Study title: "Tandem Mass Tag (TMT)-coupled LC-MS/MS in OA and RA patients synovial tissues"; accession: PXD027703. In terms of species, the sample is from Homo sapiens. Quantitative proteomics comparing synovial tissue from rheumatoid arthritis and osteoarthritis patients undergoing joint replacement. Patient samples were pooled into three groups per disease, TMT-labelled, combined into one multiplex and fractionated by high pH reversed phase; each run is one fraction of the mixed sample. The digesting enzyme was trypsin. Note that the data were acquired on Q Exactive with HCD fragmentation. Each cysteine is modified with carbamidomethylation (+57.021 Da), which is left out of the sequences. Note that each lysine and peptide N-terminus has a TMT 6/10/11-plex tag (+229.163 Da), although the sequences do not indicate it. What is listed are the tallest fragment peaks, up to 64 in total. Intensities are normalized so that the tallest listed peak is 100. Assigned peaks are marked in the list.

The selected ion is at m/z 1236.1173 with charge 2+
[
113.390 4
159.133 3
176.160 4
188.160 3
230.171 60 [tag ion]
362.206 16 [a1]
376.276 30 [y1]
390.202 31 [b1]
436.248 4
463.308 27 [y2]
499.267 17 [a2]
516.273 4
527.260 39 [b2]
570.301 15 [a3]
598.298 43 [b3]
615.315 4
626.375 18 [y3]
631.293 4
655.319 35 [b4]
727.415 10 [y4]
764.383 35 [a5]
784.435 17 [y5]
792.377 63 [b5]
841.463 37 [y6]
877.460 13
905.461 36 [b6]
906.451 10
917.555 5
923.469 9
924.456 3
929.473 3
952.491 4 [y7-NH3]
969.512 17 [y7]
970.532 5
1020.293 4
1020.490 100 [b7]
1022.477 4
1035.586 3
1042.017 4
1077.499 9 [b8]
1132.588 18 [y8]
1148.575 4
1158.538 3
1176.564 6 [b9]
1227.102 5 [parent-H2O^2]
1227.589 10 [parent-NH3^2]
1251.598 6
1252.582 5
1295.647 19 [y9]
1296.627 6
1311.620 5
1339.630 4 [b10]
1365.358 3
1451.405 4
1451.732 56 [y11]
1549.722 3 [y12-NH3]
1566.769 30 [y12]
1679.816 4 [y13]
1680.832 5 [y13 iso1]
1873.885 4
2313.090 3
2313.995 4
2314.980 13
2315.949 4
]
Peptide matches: {"CHAGHLN(deam)GVYYQGGTYSK": "99%"}
Modifications: deamidation on N7; Chemical formula: C104[13C]8H165N27[15N]2O32S; Calculated mass: 2470.2105 Da; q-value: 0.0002; Protein match: Fibrinogen gamma chain (FGG, P02679); Organism: Homo sapiens; Order not fixed by the main ion series: none